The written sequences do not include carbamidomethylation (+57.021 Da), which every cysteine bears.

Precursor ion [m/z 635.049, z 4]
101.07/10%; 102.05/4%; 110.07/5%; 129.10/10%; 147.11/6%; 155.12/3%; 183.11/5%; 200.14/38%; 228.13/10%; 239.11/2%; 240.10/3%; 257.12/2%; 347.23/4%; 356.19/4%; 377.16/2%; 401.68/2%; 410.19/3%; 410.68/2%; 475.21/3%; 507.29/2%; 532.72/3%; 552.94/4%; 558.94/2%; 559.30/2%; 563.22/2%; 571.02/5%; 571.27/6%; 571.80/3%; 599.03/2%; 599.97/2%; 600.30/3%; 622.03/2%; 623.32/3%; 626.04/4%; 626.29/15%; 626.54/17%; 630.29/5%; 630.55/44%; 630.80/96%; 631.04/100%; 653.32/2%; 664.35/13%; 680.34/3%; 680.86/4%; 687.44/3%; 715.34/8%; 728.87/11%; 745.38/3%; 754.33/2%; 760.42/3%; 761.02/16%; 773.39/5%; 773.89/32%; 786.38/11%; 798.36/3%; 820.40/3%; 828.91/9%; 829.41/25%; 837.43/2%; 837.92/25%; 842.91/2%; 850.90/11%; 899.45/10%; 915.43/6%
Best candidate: QQHGEKEEDEGEQPRPFPFPR (99%)
Elemental formula: C110H161N33O37 | Share of listed intensity explained: 58% | Bond coverage: 10 of 20 | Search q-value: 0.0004 | Measured neutral mass: 2536.167 Da | Stretches of unproven order: G4-E5, G11-Q13, P14-R15, P16-R21
Peak labels:
760.42: y6
507.29: y8²⁺ +PR
664.35: y11²⁺ +GEQ
728.87: y12²⁺ +E
786.38: y13²⁺ +D
850.90: y14²⁺ +E
915.43: y15²⁺ +E
653.32: y16³⁺ +K
715.34: y18³⁺ +GE
761.02: y19³⁺ +H
571.02: y19⁴⁺
257.12: b2 +QQ
239.11: b2-H2O
240.10: b2-NH3
377.16: b3-NH3
563.22: b5-NH3
410.19: b7-H2O²⁺
410.68: b7-NH3²⁺
475.21: b8-NH3²⁺
532.72: b9-NH3²⁺
101.07: a1
630.55: prec-H2O⁴⁺
630.80: prec-NH3⁴⁺
102.05: imm(E)
110.07: imm(H)
571.27: y19⁴⁺ 13C
631.04: prec-NH3⁴⁺ 13C

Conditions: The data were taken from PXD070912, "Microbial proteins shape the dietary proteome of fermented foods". Recorded for this sample: material: tempeh; extract: SDS lysate, S-Trap tryptic peptides. Protease used: trypsin. Peptides were fragmented with HCD and the spectra were recorded on Orbitrap Exploris 480.